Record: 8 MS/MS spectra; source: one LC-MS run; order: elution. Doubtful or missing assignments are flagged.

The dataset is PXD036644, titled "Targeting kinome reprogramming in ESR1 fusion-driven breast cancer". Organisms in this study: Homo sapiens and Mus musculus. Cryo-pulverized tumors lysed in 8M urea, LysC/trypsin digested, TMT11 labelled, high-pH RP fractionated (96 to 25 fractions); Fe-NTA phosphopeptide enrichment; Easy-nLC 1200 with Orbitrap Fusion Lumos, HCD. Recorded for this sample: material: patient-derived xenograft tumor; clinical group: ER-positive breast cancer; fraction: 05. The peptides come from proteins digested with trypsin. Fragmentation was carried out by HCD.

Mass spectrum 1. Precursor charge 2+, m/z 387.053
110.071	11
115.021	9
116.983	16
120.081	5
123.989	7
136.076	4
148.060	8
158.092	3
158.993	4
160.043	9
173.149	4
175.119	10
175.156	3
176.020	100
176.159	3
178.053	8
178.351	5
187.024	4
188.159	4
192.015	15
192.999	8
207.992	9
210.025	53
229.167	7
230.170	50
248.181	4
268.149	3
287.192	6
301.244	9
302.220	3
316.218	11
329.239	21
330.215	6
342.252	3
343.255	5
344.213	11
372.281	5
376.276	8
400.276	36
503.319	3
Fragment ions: none made
Proposed sequence: none found

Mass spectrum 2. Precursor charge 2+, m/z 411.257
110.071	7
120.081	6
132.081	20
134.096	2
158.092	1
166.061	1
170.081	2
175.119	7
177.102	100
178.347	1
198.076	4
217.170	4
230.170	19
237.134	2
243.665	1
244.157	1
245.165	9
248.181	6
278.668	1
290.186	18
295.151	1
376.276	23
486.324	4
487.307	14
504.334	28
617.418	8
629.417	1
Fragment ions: none made
Proposed sequence: no reliable match

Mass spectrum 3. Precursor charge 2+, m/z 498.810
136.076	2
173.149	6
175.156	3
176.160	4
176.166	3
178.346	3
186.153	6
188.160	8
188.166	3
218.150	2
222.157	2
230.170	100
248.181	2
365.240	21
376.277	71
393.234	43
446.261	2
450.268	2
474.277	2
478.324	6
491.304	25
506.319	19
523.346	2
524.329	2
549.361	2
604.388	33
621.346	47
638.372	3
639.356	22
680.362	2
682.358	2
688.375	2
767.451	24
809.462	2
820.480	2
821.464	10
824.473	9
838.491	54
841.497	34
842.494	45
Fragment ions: none made
Proposed sequence: no peptide assigned

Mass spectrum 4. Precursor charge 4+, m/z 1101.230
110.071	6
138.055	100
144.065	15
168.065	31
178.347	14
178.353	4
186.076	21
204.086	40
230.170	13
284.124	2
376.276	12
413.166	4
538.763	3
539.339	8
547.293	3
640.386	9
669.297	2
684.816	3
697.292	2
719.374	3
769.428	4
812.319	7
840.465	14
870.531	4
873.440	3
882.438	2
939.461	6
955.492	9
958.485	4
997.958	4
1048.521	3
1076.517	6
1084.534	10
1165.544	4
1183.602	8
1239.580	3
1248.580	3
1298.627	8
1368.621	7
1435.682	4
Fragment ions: none made
Proposed sequence: no confident match

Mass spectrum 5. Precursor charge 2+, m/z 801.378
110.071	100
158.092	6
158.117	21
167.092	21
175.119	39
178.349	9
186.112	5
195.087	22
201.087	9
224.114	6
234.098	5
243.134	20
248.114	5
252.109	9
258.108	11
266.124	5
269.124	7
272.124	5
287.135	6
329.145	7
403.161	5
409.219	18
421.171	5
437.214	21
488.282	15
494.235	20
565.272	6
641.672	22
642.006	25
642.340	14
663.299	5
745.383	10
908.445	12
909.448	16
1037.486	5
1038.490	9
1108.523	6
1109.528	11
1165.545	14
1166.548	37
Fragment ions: none made
Proposed sequence: no peptide assigned

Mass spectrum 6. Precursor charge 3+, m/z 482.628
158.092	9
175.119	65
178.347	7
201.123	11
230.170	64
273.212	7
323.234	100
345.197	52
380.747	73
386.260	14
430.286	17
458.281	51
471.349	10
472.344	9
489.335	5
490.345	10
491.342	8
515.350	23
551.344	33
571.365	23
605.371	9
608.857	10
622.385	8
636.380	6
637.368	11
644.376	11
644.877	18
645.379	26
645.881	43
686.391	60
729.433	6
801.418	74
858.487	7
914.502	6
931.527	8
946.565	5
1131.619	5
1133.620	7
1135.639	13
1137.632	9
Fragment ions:
* 175.119 = y_1
* 323.234 = y_3++
* 380.747 = y_4++
* 551.344 = y_7++
* 345.197 = b_1
* 686.391 = b_4
* 801.418 = b_5
* 914.502 = b_6
* 636.380 = b_7++
* 158.092 = y_1-NH3
* 515.350 = y_2-NH3
* 471.349 = int LK[TMT6plex]
* 230.170 = whole tag
Proposed sequence: [TMT6plex]-DDIIDLK[TMT6plex]R
ID confidence: 0.65

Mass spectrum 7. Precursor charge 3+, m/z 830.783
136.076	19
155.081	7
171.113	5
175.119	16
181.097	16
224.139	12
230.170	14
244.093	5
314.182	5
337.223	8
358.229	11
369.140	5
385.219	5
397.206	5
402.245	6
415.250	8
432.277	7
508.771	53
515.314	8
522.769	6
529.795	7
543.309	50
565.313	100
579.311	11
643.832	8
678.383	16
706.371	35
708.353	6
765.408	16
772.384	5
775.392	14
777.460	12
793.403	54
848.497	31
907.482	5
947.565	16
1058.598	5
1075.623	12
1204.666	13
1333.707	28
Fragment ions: none made
Proposed sequence: not identified

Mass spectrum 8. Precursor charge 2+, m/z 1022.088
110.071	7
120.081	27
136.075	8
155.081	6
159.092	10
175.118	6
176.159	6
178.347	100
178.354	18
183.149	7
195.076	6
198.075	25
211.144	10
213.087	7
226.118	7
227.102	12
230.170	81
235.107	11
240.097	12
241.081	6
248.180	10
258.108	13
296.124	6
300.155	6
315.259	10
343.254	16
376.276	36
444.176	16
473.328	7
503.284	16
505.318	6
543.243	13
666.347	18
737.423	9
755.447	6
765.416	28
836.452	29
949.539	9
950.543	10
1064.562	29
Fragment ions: none made
Proposed sequence: no reliable match